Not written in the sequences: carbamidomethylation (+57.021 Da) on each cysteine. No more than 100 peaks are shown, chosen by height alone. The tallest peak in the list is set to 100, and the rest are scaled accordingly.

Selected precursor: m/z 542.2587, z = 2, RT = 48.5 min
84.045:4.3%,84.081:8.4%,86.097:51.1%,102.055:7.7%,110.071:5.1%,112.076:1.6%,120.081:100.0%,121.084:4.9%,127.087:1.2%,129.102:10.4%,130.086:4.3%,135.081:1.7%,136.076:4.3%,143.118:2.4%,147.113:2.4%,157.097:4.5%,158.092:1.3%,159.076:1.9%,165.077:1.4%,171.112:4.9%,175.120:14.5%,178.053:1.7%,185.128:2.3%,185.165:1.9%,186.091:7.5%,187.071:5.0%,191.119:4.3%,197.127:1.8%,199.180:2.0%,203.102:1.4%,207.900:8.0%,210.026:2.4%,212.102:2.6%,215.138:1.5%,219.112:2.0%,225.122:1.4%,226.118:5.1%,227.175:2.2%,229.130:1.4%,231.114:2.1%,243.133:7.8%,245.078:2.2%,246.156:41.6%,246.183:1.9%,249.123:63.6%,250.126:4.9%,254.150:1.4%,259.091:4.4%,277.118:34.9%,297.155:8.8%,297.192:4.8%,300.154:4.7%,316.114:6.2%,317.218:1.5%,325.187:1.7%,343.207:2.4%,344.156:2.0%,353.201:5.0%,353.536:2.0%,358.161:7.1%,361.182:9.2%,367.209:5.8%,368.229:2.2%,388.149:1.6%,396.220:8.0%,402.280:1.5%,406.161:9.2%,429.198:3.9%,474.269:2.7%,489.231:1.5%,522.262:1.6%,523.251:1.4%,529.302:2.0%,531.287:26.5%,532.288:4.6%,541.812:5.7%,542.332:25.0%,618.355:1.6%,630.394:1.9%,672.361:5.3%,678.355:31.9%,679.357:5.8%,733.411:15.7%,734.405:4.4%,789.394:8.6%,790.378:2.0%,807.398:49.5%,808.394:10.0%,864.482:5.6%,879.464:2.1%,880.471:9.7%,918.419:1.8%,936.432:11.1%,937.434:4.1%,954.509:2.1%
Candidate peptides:
  FEEFGLDAR (confidence 99%)
Modified residues: none; Theoretical neutral mass: 1082.5033 Da; Precursor neutral mass: 1082.503 Da
What each peak is: 175.120: y1 | 246.156: y2 | 361.182: y3 | 474.269: y4 | 531.287: y5 | 678.355: y6 | 807.398: y7 | 936.432: y8 | 277.118: b2 | 406.161: b3 | 158.092: y1-NH3 | 229.130: y2-NH3 | 344.156: y3-NH3 | 789.394: y7-H2O | 790.378: y7-NH3 | 388.149: b3-H2O | 249.123: a2 | 143.118: internal-GL-CO | 159.076: internal-DA-CO | 171.112: internal-GL | 187.071: internal-DA | 259.091: internal-EE | 300.154: internal-LDA | 84.045: immonium E-H2O | 86.097: immonium L/I | 102.055: immonium E | 120.081: immonium F | 121.084: immonium F 13C | 250.126: a2 13C | 532.288: y5 13C | 679.357: y6 13C | 808.394: y7 13C | 937.434: y8 13C

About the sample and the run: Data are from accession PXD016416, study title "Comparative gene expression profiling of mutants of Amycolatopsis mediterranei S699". The sample material stems from Amycolatopsis mediterranei S699. Conditions of this sample: material: cells. The digest was prepared with trypsin. Data were collected on Q Exactive.